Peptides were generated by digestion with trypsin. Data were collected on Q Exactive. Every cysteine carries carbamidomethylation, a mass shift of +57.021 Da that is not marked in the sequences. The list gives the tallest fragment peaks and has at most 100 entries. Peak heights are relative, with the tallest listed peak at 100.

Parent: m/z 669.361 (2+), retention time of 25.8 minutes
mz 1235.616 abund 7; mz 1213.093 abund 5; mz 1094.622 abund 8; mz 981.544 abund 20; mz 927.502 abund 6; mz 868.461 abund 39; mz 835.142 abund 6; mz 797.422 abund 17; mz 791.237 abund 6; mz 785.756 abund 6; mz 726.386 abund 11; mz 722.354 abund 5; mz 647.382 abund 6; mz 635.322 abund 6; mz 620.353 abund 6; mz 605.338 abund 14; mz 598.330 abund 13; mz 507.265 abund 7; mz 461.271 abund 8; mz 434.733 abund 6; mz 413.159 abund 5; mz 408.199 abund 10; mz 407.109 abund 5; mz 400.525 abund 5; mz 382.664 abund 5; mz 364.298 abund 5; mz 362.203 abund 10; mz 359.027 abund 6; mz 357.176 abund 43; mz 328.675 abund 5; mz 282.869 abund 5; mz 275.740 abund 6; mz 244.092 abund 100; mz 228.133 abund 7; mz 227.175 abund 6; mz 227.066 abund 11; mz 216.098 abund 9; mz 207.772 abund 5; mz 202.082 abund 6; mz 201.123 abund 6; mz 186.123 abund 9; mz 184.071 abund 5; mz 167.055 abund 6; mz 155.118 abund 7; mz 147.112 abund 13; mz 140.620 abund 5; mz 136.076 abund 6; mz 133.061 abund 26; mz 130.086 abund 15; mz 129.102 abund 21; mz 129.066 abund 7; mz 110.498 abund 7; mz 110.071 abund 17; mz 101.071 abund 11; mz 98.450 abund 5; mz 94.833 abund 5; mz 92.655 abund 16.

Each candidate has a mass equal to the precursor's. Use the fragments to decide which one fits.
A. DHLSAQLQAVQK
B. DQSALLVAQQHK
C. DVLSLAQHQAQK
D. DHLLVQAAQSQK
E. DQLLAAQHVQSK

The peptide is DQLLAAQHVQSK (E). Match counts for b and y ions: 1 for A, 3 for B, 1 for C, 2 for D and 12 for E.

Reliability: 99%
Matched peaks: 101.071 -> Q immonium, 110.071 -> H immonium, 129.102 -> y1-H2O, 130.086 -> y1-NH3, 147.112 -> y1, 216.098 -> a2, 227.066 -> b2-NH3, 227.175 -> int(LL), 228.133 -> int(VQ), 244.092 -> b2, 357.176 -> b3, 362.203 -> y3, 408.199 -> int(AAQH), 434.733 -> y8++, 461.271 -> y4, 598.330 -> y5, 726.386 -> y6, 797.422 -> y7, 868.461 -> y8, 981.544 -> y9, 1094.622 -> y10